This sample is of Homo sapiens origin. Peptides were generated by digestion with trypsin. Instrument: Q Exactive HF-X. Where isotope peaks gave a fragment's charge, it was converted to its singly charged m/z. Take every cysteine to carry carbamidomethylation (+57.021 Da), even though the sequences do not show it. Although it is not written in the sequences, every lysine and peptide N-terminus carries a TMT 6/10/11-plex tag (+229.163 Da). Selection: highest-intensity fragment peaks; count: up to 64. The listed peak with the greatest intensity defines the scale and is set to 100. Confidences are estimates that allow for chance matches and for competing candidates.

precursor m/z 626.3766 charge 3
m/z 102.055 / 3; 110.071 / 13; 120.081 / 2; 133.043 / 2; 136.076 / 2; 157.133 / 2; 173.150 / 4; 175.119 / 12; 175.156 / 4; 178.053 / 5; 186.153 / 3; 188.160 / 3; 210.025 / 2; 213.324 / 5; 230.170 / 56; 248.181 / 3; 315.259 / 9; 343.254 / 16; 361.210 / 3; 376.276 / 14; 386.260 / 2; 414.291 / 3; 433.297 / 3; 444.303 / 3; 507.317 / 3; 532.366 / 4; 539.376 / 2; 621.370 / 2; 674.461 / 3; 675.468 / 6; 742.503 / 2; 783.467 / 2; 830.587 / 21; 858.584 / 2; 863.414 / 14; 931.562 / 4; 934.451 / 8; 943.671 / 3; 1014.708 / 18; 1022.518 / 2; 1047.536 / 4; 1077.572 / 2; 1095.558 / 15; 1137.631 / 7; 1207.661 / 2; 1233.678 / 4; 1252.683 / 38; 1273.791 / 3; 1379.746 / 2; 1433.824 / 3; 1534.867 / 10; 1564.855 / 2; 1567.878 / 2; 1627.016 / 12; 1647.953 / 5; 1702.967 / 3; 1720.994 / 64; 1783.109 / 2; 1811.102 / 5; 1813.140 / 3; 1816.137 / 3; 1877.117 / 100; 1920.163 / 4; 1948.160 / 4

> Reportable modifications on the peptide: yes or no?
None.

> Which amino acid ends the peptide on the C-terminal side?
That is lysine (K).

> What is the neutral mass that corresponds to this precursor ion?
Applying (m/z − 1.00728) × 3 yields 1876.108 Da.

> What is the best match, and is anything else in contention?
ITCSGDALPKK
Match probability: 0.99
Other possibilities: n/a

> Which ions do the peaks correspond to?
- immonium C(cam), 133.04
- cleaved tag, 230.17
- a_1, 315.26
- b_1, 343.25
- y_1, 376.28
- b_2, 444.30
- y_3, 830.59
- b_6, 863.41
- b_7, 934.45
- y_4, 943.67
- y_5, 1014.71
- b_8, 1047.54
- y_8, 1273.79
- y_9, 1433.82
- y_10, 1534.87
- parent, 1877.12

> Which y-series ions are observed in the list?
y1, y3, y4, y5, y8, y9 and y10.

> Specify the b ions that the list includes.
b1, b2, b6, b7 and b8.

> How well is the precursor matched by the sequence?
Taking 626.3760 as the calculated m/z, the error equals +1.0 ppm.